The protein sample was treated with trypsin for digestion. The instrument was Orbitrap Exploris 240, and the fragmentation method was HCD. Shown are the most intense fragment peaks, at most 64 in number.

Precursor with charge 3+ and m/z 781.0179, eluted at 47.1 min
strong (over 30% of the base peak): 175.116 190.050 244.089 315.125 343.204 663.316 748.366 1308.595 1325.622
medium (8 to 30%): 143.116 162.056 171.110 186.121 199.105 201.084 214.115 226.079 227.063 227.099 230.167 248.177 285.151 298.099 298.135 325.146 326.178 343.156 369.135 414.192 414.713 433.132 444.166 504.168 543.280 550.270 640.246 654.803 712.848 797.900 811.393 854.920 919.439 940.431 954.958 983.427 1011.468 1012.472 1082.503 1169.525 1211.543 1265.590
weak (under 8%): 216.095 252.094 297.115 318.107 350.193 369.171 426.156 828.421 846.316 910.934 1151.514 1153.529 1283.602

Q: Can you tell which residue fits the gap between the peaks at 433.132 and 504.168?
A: For a gap of 71.036, the match is alanine (A), with residue mass 71.037.

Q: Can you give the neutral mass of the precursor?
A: Subtract 1.00728 from the m/z and multiply the result by 3: 2340.032 Da.

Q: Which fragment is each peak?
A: 175.116 is y1+, 343.204 is y3+, 543.280 is y5+, 350.193 is y6++, 828.421 is y7+, 414.713 is y7++, 550.270 is y10++, 1325.622 is y12+, 663.316 is y12++, 712.848 is y13++, 748.366 is y14++, 797.900 is y15++, 854.920 is y16++, 919.439 is y17++, 954.958 is y18++, 1012.472 is y19++, 190.050 is b1+, 318.107 is b2+, 433.132 is b3+, 504.168 is b4+, 846.316 is b7+, 326.178 is y3-NH3+, 811.393 is y7-NH3+, 940.431 is y8-NH3+, 1011.468 is y9-NH3+, 1082.503 is y10-NH3+, 1211.543 is y11-NH3+, 1308.595 is y12-NH3+, 654.803 is y12-NH3++, 910.934 is y17-NH3++, 369.135 is b3-CH4SO+, 162.056 is a1+, 143.116 is int(VA-CO), 171.110 is int(VA), 186.121 is int(NV-CO), 199.105 is int(PE-CO), 201.084 is int(AE), 214.115 is int(NV), 216.095 is int(QD-CO), 227.099 is int(PE), 244.089 is int(QD), 285.151 is int(NVA), 298.135 is int(PEA), 315.125 is int(QDA), 325.146 is int(ENV-H2O), 343.156 is int(ENV), 369.171 is int(PEAA), 414.192 is int(AENV), 444.166 is int(QDAE)

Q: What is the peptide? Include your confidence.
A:
* (+42.01)-M(+15.99)QDAENVAVPEAAEERAEPAR (prob. 0.99)

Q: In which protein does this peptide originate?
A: Eukaryotic translation initiation factor 3 subunit B (Eif3b, Q8JZQ9), residues 1 to 21.